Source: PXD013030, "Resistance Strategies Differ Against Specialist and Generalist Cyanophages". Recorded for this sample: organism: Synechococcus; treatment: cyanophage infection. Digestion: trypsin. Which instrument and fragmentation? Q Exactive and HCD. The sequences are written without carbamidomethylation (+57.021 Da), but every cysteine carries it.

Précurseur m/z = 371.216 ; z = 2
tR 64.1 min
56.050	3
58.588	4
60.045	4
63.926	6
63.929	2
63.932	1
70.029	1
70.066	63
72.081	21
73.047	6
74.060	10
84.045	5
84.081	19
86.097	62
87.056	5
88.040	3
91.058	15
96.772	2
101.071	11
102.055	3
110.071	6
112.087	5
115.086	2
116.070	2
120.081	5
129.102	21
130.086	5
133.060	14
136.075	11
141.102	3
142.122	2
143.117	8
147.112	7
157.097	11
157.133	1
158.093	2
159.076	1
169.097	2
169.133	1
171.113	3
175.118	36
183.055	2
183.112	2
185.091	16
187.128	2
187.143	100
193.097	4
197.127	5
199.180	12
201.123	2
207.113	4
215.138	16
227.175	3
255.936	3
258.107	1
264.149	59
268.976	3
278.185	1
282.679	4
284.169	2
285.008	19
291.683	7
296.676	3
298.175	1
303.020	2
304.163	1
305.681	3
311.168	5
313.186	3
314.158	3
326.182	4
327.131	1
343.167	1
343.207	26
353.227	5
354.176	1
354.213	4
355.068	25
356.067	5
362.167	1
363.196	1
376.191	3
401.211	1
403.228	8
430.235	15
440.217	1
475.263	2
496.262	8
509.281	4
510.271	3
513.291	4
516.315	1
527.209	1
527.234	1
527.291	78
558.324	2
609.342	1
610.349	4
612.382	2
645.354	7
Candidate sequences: {"TIPSPAR": "80%", "other": "20%"}
What each peak is: imm S = 60.045, imm P = 70.066, a(1) = 74.060, imm L/I = 86.097, imm R-NH3 = 112.087, PA-CO internal = 141.102, PS-CO internal = 157.097, y(1)-NH3 = 158.093, PA internal = 169.097, y(1) = 175.118, PS internal = 185.091, a(2) = 187.143, b(2)-H2O = 197.127, y(4)-NH3^2 = 207.113, b(2) = 215.138, y(5)^2 = 264.149, IPS internal = 298.175, y(3)-NH3 = 326.182, y(3) = 343.207, y(4) = 430.235, y(5)-H2O = 509.281, y(5) = 527.291